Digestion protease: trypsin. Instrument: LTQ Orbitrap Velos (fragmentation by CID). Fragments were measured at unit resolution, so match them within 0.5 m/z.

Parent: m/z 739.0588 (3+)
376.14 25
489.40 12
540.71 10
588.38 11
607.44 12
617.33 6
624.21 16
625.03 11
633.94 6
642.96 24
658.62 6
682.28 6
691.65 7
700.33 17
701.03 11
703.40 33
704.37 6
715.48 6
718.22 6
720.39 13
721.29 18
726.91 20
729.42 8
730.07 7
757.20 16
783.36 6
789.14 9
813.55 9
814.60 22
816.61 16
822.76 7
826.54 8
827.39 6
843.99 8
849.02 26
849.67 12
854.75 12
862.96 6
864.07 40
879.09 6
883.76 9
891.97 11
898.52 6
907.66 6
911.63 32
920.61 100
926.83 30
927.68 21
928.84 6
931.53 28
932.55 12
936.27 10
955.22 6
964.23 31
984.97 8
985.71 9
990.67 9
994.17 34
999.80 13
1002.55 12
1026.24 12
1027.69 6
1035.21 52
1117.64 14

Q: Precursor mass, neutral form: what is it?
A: Result 2214.155 Da; calc: (m/z − 1.00728) × 3.

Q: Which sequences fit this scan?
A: DIMTRPVITADADLDVLSAAK, probability 99%

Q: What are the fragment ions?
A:
376.14  y4
489.40  y5
588.38  y6
703.40  y7
816.61  y8
931.53  y9
1002.55  y10
1117.64  y11
994.17  y19^2
617.33  b5
813.55  b7
1027.69  b9
607.44  b11^2
642.96  b12^2
700.33  b13^2
757.20  b14^2
814.60  b15^2
864.07  b16^2
920.61  b17^2
964.23  b18^2
999.80  b19^2
1035.21  b20^2
633.94  b12-H2O^2
911.63  b17-H2O^2
955.22  b18-H2O^2
990.67  b19-H2O^2
1026.24  b20-H2O^2
898.52  a8
704.37  y7 iso1
932.55  y9 iso1

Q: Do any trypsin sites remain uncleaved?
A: No missed sites.

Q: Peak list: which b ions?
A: b5, b7, b9, b11, b12, b13, b14, b15, b16, b17, b18, b19 and b20.

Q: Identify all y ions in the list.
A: y4, y5, y6, y7, y8, y9, y10, y11 and y19.